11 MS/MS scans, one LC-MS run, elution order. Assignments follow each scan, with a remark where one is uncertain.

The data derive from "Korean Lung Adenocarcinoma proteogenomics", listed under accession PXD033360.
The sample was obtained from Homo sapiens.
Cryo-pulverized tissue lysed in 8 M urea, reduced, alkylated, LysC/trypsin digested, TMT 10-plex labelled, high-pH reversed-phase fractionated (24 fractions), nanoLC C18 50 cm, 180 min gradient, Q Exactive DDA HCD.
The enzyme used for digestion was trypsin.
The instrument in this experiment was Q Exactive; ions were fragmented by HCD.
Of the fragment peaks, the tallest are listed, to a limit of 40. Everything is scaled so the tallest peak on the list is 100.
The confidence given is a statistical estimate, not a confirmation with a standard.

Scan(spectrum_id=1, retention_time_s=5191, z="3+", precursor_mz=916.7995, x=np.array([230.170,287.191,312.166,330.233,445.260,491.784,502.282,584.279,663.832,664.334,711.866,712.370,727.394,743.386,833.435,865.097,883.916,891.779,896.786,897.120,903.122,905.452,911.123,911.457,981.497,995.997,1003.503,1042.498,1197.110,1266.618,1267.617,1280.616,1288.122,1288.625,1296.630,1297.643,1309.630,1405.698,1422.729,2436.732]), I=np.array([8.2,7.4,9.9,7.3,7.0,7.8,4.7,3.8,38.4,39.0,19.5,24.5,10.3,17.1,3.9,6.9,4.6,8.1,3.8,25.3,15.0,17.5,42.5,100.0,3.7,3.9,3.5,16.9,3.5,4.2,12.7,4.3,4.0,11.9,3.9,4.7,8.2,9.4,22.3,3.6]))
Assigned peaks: 230.170 = whole tag; 287.191 = b1; 312.166 = y3-NH3; 330.233 = a2; 445.260 = b3; 491.784 = b9^2; 502.282 = b4; 663.832 = y13^2; 664.334 = y13^2 isotope; 711.866 = b14^2; 712.370 = b14^2 isotope; 727.394 = b7; 743.386 = y7; 883.916 = y18^2; 911.123 = parent-NH3^3; 911.457 = parent-NH3^3 isotope; 1003.503 = b20^2; 1042.498 = y10; 1309.630 = y13-NH3; 1405.698 = b14-NH3; 1422.729 = b14
Leading candidate: (+229.16)-GASGPAGVRGPNGDAGRP(+15.99)GEP(+15.99)GLMGPR 30%; (+229.16)-GASGPAGVRGPNGDAGRP(+15.99)GEPGLM(+15.99)GPR 10%
The fragments leave the site open.

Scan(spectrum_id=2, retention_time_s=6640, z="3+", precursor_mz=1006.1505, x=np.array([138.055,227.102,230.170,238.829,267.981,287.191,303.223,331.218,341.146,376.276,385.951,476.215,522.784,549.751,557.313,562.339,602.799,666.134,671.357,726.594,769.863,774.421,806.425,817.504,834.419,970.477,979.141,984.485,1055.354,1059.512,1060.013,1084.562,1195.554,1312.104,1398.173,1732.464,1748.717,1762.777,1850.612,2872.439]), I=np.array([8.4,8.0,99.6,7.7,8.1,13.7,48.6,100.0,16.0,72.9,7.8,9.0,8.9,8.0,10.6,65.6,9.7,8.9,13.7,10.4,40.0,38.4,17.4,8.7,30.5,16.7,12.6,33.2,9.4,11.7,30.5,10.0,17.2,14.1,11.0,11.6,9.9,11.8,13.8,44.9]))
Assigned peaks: 227.102 = int. PE; 230.170 = whole tag; 303.223 = a1; 331.218 = b1; 341.146 = int. PEN; 376.276 = y1; 476.215 = int. LTM(+15.99)N; 522.784 = y7^2; 557.313 = b3; 562.339 = y3; 602.799 = y8^2; 671.357 = b4; 774.421 = y5; 806.425 = a5; 834.419 = b5; 984.485 = parent-CH4SO^3
Leading candidate: (+229.16)-TPENYPNAGLTM(+15.99)NYC(+57.02)RNPDADK(+229.16) selected as M+1 75%; (+229.16)-TPENYP(+15.99)NAGLTMNYC(+57.02)RNPDADK(+229.16) selected as M+1 15%
The fragments leave the site open.
Protein: Plasminogen (PLG, P00747)
Organism: Homo sapiens

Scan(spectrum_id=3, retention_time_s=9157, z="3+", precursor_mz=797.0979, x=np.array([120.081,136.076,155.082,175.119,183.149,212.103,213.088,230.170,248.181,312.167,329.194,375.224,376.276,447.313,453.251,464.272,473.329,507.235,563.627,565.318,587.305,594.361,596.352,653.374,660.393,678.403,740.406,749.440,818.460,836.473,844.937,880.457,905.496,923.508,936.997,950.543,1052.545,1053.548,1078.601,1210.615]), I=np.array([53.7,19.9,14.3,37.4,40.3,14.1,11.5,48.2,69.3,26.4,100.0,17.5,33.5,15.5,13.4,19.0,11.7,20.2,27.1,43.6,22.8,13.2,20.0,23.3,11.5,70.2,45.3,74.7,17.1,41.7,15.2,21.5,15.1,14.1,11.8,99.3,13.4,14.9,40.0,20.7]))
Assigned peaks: 120.081 = imm F; 155.082 = int. GP; 175.119 = y1; 212.103 = int. GPG; 230.170 = whole tag; 312.167 = y3-NH3; 329.194 = y3; 464.272 = b2; 565.318 = b3; 596.352 = y6; 653.374 = y7; 660.393 = b4-H2O; 678.403 = b4; 740.406 = y8; 749.440 = b5; 818.460 = b6-H2O; 836.473 = b6; 905.496 = b7-H2O; 923.508 = b7; 950.543 = y10; 1052.545 = b8; 1053.548 = b8 isotope; 1078.601 = y12; 1210.615 = b10
Leading candidate: (+229.16)-SFTLASSETGVGAPISGPGIPGR selected as M+2 99%
Protein: Chitinase-3-like protein 1 (CHI3L1, P36222)
Organism: Homo sapiens

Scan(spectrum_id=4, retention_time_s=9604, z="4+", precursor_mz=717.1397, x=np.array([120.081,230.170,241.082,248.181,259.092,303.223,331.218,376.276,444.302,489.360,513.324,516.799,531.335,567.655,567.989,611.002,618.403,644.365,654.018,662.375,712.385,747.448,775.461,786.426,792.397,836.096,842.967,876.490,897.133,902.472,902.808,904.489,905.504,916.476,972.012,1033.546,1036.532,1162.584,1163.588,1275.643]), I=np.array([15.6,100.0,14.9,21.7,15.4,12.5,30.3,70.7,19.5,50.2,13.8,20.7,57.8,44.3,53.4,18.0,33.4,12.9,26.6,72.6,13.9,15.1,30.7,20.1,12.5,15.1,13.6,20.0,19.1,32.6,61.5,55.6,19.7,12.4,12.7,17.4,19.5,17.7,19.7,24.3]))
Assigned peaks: 230.170 = whole tag; 241.082 = int. EE-H2O; 259.092 = int. EE; 303.223 = a1; 331.218 = b1; 376.276 = y1; 444.302 = b2; 489.360 = y2; 513.324 = b3-H2O; 516.799 = y6^2; 531.335 = b3; 567.655 = y12^3; 567.989 = y12^3 isotope; 618.403 = y3; 644.365 = b4-H2O; 662.375 = b4; 747.448 = y4; 775.461 = b5; 876.490 = y5; 1033.546 = b7; 1162.584 = b8; 1163.588 = b8 isotope
Leading candidate: (+229.16)-TLSMIEEEIRAAQEREEELK(+229.16) selected as M+3 99%
Protein: PALM2-AKAP2 fusion protein (PALM2AKAP2, Q9Y2D5)
Organism: Homo sapiens

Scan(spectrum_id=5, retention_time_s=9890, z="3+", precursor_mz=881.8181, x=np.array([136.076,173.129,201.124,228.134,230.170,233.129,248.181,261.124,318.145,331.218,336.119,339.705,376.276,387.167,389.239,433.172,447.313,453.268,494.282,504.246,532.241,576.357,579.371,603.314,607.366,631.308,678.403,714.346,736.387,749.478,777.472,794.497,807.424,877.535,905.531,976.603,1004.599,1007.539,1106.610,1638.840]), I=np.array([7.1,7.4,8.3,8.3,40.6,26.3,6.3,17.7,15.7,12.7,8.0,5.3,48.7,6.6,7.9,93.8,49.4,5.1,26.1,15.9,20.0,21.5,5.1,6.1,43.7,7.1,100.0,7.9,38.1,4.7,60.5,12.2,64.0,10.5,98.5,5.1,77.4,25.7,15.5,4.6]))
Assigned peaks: 136.076 = imm Y; 173.129 = int. VT-CO; 201.124 = int. VT; 228.134 = int. VQ; 230.170 = whole tag; 233.129 = int. PY-CO; 261.124 = int. PY; 318.145 = int. PYG; 331.218 = b1; 336.119 = int. YGD; 376.276 = y1; 433.172 = int. PYGD; 447.313 = y2; 494.282 = b2; 532.241 = int. PYGDV; 576.357 = y3; 579.371 = a3; 607.366 = b3; 631.308 = int. PYGDVV; 678.403 = b4; 736.387 = y4; 749.478 = a5; 777.472 = b5; 807.424 = y5; 877.535 = a6; 905.531 = b6; 976.603 = a7; 1004.599 = b7; 1007.539 = y7; 1106.610 = y8
Leading candidate: (+229.16)-TYLAVQVPYGDVVTVAC(+57.02)EAK(+229.16) selected as M+2 99%
Protein: Matrix-remodeling-associated protein 5 (MXRA5, Q9NR99)
Organism: Homo sapiens

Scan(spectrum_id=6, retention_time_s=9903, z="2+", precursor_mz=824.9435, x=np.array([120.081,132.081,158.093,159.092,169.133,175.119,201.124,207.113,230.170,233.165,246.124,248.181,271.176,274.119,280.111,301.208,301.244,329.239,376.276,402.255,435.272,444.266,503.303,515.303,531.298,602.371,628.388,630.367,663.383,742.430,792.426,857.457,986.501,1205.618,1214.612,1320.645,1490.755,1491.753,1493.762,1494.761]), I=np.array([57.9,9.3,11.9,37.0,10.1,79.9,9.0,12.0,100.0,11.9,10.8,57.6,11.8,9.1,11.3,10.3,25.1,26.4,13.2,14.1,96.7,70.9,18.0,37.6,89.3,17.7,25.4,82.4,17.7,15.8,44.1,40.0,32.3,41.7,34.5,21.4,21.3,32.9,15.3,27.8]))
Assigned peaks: 120.081 = imm F; 158.093 = y1-NH3; 175.119 = y1; 230.170 = whole tag; 271.176 = y2-NH3; 301.244 = a1; 329.239 = b1; 435.272 = y3; 444.266 = b2; 515.303 = b3; 628.388 = b4; 663.383 = y5; 742.430 = b5; 792.426 = y6; 857.457 = b6; 986.501 = b7; 1205.618 = y10; 1214.612 = b9; 1320.645 = y11
Leading candidate: (+229.16)-VDALNDEIN(+0.98)FLR 99%
Precursor error: +3.2 ppm
Protein: Keratin, type II cytoskeletal 7 (KRT7, P08729)
Organism: Homo sapiens

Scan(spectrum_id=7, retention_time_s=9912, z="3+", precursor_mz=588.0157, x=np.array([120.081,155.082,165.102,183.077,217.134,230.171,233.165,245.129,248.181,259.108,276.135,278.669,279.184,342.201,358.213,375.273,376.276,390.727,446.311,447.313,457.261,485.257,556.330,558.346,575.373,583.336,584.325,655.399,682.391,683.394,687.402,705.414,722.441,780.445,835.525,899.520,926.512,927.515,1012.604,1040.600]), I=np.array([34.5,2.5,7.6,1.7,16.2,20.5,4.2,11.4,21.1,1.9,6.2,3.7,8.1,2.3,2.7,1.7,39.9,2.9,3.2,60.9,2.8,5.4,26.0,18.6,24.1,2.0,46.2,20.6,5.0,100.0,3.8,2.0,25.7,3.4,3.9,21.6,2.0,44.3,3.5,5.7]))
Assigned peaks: 120.081 = imm F; 217.134 = int. PF-CO; 230.171 = whole tag; 245.129 = int. PF; 276.135 = int. FQ; 358.213 = int. PFI; 376.276 = y1; 447.313 = y2; 457.261 = a3; 485.257 = b3; 556.330 = a4; 558.346 = y3-NH3; 575.373 = y3; 584.325 = b4; 655.399 = a5; 683.394 = b5; 705.414 = y4-NH3; 722.441 = y4; 780.445 = b6; 835.525 = y5; 899.520 = a7; 927.515 = b7; 1012.604 = a8; 1040.600 = b8
Leading candidate: (+229.16)-Q(-17.03)SGVVPFIFQAK(+229.16) 70%

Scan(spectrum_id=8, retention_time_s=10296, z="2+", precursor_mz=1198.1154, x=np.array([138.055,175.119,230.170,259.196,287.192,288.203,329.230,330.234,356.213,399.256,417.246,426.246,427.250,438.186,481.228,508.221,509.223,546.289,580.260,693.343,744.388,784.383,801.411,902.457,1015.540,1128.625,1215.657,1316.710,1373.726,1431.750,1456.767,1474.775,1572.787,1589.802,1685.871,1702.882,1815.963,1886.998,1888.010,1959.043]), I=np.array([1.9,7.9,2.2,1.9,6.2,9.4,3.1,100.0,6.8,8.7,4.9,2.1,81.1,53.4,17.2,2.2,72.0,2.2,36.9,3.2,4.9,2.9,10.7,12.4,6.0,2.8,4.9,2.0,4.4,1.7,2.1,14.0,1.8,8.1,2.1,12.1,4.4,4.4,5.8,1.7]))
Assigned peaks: 175.119 = y1; 230.170 = whole tag; 259.196 = a1; 287.192 = b1; 288.203 = y2; 417.246 = y3; 438.186 = b2; 481.228 = a3; 509.223 = b3; 546.289 = y4; 580.260 = b4; 693.343 = b5; 744.388 = y6; 784.383 = y7-NH3; 801.411 = y7; 902.457 = y8; 1015.540 = y9; 1128.625 = y10; 1215.657 = y11; 1316.710 = y12; 1373.726 = y13; 1456.767 = y14-H2O; 1474.775 = y14; 1572.787 = y15-NH3; 1589.802 = y15; 1685.871 = y16-NH3; 1702.882 = y16; 1815.963 = y17; 1886.998 = y18; 1888.010 = y18 isotope
Leading candidate: (+229.16)-GC(+47.98)AAILDTGTSLITGPTEEIR 90%
Precursor error: +0.5 ppm
Protein: Napsin-A (NAPSA, O96009)
Organism: Homo sapiens

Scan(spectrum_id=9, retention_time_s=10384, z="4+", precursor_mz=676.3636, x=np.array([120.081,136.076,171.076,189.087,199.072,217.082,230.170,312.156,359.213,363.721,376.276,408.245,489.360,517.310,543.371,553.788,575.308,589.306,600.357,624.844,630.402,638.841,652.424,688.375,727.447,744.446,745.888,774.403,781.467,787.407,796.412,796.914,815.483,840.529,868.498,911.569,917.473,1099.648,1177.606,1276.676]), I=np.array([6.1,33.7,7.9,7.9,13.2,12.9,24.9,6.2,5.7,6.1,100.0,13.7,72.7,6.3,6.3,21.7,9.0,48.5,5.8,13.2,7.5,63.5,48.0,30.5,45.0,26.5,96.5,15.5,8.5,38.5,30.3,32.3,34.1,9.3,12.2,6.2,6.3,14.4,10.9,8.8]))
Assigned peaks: 120.081 = imm F; 136.076 = imm Y; 189.087 = int. SE-CO; 199.072 = int. SE-H2O; 217.082 = int. SE; 230.170 = whole tag; 359.213 = b1; 376.276 = y1; 489.360 = y2; 553.788 = b7^2; 589.306 = b8^2; 638.841 = b9^2; 652.424 = y3; 688.375 = b10^2; 745.888 = b11^2; 774.403 = b4-NH3; 781.467 = y4; 787.407 = b12-H2O^2; 796.412 = b12^2; 796.914 = b12^2 isotope; 868.498 = y5; 917.473 = b14^2; 1177.606 = b8; 1276.676 = b9
Leading candidate: (+229.16)-EFREVSEAVVDTLESEYLK(+229.16) selected as M+1 99%
Protein: Basement membrane-specific heparan sulfate proteoglycan core protein (HSPG2, P98160)
Organism: Homo sapiens

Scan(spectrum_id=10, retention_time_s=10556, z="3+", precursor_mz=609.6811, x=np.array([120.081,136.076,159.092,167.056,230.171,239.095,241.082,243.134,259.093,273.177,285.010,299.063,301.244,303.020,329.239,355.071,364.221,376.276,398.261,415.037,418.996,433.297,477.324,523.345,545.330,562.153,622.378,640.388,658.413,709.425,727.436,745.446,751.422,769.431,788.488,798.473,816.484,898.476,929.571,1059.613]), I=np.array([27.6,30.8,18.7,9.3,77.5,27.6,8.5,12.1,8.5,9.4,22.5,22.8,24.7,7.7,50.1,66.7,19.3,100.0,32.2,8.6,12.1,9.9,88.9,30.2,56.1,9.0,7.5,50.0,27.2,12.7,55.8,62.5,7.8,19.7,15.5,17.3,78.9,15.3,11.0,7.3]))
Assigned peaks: 120.081 = imm F; 136.076 = imm Y; 230.171 = whole tag; 241.082 = int. EE-H2O; 243.134 = int. LE; 259.093 = int. EE; 301.244 = a1; 329.239 = b1; 376.276 = y1; 398.261 = b2; 477.324 = y2; 545.330 = b3; 622.378 = y3-H2O; 640.388 = y3; 658.413 = b4; 727.436 = b5-H2O; 745.446 = b5; 751.422 = y4-H2O; 769.431 = y4; 788.488 = a6; 798.473 = b6-H2O; 816.484 = b6; 898.476 = y5; 929.571 = b7
Leading candidate: (+229.16)-VS(-18.01)FLSALEEYTK(+229.16) 90%
Precursor error: -0.9 ppm
Protein: Apolipoprotein A-I (APOA1, P02647)
Organism: Homo sapiens

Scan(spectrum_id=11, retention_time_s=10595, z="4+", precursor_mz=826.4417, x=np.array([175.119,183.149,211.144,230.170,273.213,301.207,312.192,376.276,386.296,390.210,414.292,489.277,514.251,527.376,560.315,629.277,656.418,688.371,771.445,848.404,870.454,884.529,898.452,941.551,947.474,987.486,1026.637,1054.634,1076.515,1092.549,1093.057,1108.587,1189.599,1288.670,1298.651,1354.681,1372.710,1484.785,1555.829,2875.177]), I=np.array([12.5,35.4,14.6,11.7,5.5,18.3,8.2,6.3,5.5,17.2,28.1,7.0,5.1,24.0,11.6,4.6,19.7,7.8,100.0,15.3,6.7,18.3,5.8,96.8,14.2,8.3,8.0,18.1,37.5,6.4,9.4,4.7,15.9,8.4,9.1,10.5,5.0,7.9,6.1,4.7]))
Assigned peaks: 175.119 = y1; 183.149 = int. LP-CO; 211.144 = int. LP; 230.170 = whole tag; 273.213 = a1; 301.207 = b1; 312.192 = int. PLT; 386.296 = a2; 390.210 = y3; 414.292 = b2; 489.277 = y4; 514.251 = int. PLTSD; 527.376 = b3; 560.315 = y5; 629.277 = int. PLTSDD; 656.418 = b4; 688.371 = y6; 771.445 = b5; 848.404 = y7; 884.529 = b6; 941.551 = b7; 947.474 = y8; 1026.637 = a8; 1054.634 = b8; 1076.515 = y9; 1189.599 = y10; 1288.670 = y11; 1484.785 = y13-CH4SO; 1555.829 = y14-CH4SO
Leading candidate: (+229.16)-AILEDLGLPLTSDDALM(+15.99)VLEVC(+57.02)QAVSQR selected as M+1 75%; (+229.16)-AILEDLGLP(+15.99)LTSDDALMVLEVC(+57.02)QAVSQR selected as M+1 10%
The fragments leave the site open.
Protein: Hexokinase-3 (HK3, P52790)
Organism: Homo sapiens